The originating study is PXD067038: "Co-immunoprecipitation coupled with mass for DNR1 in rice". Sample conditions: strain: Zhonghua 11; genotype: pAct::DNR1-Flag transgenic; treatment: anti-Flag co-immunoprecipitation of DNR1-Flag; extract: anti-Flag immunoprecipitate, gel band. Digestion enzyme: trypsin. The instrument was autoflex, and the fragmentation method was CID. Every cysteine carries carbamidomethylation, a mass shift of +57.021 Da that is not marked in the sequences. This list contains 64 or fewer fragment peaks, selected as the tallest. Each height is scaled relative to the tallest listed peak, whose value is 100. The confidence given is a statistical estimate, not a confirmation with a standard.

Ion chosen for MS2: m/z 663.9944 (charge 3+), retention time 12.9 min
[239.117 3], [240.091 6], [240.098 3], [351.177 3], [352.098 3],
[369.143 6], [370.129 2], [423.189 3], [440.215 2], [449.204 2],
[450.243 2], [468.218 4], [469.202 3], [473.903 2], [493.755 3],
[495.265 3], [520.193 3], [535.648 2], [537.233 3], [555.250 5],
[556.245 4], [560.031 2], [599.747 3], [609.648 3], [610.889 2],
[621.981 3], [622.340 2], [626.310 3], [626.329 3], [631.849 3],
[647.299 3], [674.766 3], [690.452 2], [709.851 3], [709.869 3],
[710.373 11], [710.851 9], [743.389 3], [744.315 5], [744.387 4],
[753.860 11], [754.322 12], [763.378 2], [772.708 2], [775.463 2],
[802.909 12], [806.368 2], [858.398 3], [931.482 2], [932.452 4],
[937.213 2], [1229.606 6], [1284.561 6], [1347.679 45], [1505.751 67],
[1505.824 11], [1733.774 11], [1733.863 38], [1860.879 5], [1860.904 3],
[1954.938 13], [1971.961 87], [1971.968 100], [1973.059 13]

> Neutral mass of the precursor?
Computed: 1988.961 Da. Method: (m/z − 1.00728) × 3.

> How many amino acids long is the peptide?
Residues: 18.

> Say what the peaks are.
m/z 743.389: y_7
m/z 450.243: y_8++ +R
m/z 493.755: y_9++ +S
m/z 1347.679: y_12 +PTY
m/z 709.869: y_13++ +A
m/z 1505.751: y_14 +S
m/z 802.909: y_15++ +V
m/z 1733.863: y_16 +E
m/z 931.482: y_17++ +Q
m/z 744.387: y_14-H2O++
m/z 239.117: b_2-H2O
m/z 240.098: b_2-NH3
m/z 369.143: b_3-NH3
m/z 468.218: b_4-NH3
m/z 555.250: b_5-NH3
m/z 1229.606: b_11-H2O
m/z 449.204: internal PTYS

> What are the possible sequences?
QQEVSAPTYSRPPYGGPR
Posterior probability: 99%